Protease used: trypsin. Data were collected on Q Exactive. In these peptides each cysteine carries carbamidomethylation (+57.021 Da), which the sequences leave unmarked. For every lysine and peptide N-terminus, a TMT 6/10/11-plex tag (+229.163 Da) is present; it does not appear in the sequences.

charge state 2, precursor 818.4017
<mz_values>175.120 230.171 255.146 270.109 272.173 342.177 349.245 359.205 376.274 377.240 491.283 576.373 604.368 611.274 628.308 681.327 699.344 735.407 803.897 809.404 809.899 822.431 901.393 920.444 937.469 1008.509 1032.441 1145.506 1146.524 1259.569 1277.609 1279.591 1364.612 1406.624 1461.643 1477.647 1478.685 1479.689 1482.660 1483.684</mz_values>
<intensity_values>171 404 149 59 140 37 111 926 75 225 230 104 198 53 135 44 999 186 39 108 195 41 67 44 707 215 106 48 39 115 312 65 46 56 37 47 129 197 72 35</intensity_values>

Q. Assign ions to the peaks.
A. y1 +R at 175.12, y2 +P at 272.17, y3 +S at 359.21, y6 +PGD at 628.31, y7 +A at 699.34, y10 +MSD at 1032.44, y12 +NL at 1259.57, b1 +F at 377.24, b2 +N at 491.28, b3 +L at 604.37, b4 +M at 735.41, b6 +SD at 937.47, b7 +A at 1008.51, b10 +PGD at 1277.61, y2-NH3 at 255.15, y3-NH3 at 342.18, y6-NH3 at 611.27, y7-H2O at 681.33, b6-NH3 at 920.44, a1 at 349.25, a3 at 576.37, prec-H2O^2 at 809.40, prec-NH3^2 at 809.90, internal PGD at 270.11, intact tag at 230.17

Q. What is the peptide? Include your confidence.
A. FNLMSDAPGDSPR
Confidence: 99%